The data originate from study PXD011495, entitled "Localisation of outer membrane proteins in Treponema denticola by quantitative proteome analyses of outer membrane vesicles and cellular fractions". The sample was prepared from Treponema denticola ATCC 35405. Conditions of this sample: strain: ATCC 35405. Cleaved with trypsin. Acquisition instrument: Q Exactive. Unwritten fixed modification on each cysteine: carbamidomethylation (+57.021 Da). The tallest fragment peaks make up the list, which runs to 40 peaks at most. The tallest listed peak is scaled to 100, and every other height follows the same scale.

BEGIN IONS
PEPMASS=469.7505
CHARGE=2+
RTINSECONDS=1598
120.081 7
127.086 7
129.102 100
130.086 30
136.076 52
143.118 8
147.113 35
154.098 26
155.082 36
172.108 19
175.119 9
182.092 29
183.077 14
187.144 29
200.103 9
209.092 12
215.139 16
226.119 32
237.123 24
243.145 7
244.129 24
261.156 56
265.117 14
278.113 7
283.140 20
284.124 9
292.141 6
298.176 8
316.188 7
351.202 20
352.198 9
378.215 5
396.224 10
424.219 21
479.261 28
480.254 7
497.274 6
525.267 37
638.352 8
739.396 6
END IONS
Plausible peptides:
* QATLTYNK 0.99
Modifications: none
Theoretical neutral mass: 937.4869 Da
Precursor error: -0.5 ppm
Source protein: Phosphoribosylformylglycinamidine synthase subunit PurQ (purQ, Q73MV2)
Protein's organism: Treponema denticola
What each peak is:
129.102	y1-H2O
130.086	y1-NH3
136.076	imm. Y
147.113	y1
172.108	a2
182.092	b2-H2O
183.077	b2-NH3
187.144	TL-CO internal
200.103	b2
215.139	TL internal
237.123	TY-CO internal
243.145	y2-H2O
244.129	y2-NH3
261.156	y2
265.117	TY internal
278.113	YN internal
283.140	b3-H2O
284.124	b3-NH3
298.176	TLT-H2O internal
316.188	TLT internal
396.224	b4-H2O
424.219	y3
497.274	b5-H2O
525.267	y4
638.352	y5
739.396	y6